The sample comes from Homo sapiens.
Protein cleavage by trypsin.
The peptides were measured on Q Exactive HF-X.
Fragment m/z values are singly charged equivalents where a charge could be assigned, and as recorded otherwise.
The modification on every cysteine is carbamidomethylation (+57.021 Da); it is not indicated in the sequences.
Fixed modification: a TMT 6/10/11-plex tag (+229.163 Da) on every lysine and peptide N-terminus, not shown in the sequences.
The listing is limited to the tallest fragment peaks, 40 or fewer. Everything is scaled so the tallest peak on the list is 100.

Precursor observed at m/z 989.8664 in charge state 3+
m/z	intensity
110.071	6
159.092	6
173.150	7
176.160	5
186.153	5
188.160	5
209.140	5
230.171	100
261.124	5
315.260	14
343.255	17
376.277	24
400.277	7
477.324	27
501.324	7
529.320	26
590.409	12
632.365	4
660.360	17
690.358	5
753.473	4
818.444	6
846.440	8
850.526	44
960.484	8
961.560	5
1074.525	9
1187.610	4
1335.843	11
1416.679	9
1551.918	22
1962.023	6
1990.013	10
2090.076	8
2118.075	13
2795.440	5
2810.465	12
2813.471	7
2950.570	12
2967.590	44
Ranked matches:
#1 LGEMWNNLNDSEKQPYITK, 0.99
Modified residues: only the fixed ones
Formula: C124[13C]12H214N29[15N]3O39S
Precursor mass error: -0.2 ppm
Share of listed intensity explained: 86%
Bond coverage: 16 of 18
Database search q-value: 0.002
Precursor neutral mass: 2966.577 Da
Order not fixed by the main ion series: N9-D10, S11-E12
Fragment assignments: 376.277 = y1 | 477.324 = y2 | 590.409 = y3 | 753.473 = y4 | 850.526 = y5 | 1335.843 = y7 | 1551.918 = y9 | 343.255 = b1 | 400.277 = b2 | 529.320 = b3 | 660.360 = b4 | 846.440 = b5 | 960.484 = b6 | 1074.525 = b7 | 1187.610 = b8 | 1416.679 = b10 | 1990.013 = b13 | 2118.075 = b14 | 961.560 = y6-NH3 | 315.260 = a1 | 501.324 = a3 | 632.365 = a4 | 818.444 = a5 | 1962.023 = a13 | 2090.076 = a14 | 2967.590 = precursor | 261.124 = int. PY | 159.092 = immonium W | 230.171 = whole tag